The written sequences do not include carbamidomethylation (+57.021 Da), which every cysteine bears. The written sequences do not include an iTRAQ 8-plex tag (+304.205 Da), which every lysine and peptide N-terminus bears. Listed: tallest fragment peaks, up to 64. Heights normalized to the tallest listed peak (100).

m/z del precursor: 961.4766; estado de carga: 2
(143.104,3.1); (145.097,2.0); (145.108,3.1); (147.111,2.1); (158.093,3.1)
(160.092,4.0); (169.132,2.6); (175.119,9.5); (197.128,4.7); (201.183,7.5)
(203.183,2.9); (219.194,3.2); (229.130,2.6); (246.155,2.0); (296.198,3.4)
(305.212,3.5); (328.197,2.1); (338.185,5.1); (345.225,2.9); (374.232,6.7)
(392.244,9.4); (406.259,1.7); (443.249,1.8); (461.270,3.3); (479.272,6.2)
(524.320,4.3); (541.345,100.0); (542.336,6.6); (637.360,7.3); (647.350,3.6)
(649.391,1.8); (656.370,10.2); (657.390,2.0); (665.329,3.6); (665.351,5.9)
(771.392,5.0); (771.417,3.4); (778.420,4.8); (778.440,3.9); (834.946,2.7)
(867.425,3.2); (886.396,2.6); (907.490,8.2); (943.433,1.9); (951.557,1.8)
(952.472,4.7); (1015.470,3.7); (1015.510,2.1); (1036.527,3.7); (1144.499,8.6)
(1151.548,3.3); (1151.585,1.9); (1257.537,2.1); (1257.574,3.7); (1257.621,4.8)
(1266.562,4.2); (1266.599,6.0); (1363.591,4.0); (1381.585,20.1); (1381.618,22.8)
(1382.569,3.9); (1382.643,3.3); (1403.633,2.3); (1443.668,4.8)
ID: SSWLEEDDDPVVAR (confidence 0.99)
Modified residues: only the fixed ones
Formula: C76[13C]7H128N21[15N]O30
Monoisotopic mass: 1920.9372 Da
Share of listed intensity explained: 68%
Bonds covered: 12 of 13
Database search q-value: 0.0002
Source protein: Prolyl 4-hydroxylase subunit alpha-2 (P4ha2, Q60716)
Observed mass: 1920.939 Da
Stretches of unproven order: P10-V11
Ion assignments:
541.345 → y5+
1381.618 → b9+
656.370 → y6+
175.119 → y1+
392.244 → b1+
1144.499 → y10+
907.490 → b5+
637.360 → a3+
479.272 → b2+
665.351 → b3+
771.392 → y7+
1443.668 → y12+
197.128 → internal-PV
952.472 → precursor-H2O++
524.320 → y5-NH3+
1266.562 → b8+
1363.591 → b9-H2O+
778.440 → b4+
1257.574 → y11+
1015.470 → y9+
1036.527 → b6+
647.350 → b3-H2O+
305.212 → cleaved tag
296.198 → internal-PVV
461.270 → b2-H2O+
1151.548 → b7+
158.093 → y1-NH3+
345.225 → y3+
169.132 → internal-PV-CO
229.130 → y2-NH3+
328.197 → y3-NH3+
246.155 → y2+

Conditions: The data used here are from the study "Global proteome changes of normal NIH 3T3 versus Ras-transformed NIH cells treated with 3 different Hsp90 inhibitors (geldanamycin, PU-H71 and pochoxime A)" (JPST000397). The origin of the sample is Mus musculus. Sample details: material: cultured fibroblast cells; time: 24 h treatment; medium: DMEM with 10% fetal bovine serum; mixed in run: normal NIH-3T3 and Ras-transformed NIH-3T3 cells treated with vehicle (DMSO), geldanamycin, PU-H71 or pochoxime A. Protein digestion was performed with trypsin. The experiment used TripleTOF 5600 as its mass spectrometer.